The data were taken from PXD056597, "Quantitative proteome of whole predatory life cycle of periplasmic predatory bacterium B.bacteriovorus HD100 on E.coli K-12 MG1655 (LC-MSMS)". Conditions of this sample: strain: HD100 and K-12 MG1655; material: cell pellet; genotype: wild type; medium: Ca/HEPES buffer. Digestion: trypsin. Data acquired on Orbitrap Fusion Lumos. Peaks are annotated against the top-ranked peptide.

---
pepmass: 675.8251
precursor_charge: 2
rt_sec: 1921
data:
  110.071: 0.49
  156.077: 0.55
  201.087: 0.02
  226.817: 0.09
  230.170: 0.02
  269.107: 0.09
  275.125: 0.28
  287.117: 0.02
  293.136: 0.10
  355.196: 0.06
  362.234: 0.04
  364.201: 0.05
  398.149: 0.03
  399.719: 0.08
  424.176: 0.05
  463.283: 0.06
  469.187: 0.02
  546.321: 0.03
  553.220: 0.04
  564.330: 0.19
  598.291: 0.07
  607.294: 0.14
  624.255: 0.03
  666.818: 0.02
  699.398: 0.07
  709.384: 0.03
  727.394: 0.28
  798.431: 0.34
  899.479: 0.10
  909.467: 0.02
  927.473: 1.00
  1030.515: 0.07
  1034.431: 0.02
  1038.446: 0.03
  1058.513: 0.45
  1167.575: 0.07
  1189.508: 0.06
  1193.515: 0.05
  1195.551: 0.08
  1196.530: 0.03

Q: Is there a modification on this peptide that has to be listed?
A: Yes, this peptide carries a TMTpro tag on the N-terminus.

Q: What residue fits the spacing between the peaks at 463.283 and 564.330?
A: The interval measures 101.047 and matches threonine (T), residue mass 101.048.

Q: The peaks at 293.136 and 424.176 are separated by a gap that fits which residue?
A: The spacing of 131.040 matches methionine (M), whose residue mass is 131.040.

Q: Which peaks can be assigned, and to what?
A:
y1 +H 156.077
y2 +H 293.136
y3 +M 424.176
y4 +E 553.220
y5 +A 624.255
b1 +[TMTpro]-G 362.234
b2 +T 463.283
b3 +T 564.330
b4 +Y 727.394
b5 +A 798.431
b6 +E 927.473
b7 +M 1058.513
b8++ +H 598.291
y2-H2O 275.125
b3-H2O 546.321
b4-H2O 709.384
b6-H2O 909.467
a4 699.398
a6 899.479
a7 1030.515
precursor-H2O++ 666.818
AE internal 201.087
MH internal 269.107
EMH internal 398.149
AEMH internal 469.187
immonium H 110.071

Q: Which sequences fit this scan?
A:
1) [TMTpro]-GTTYAEMHH: near certain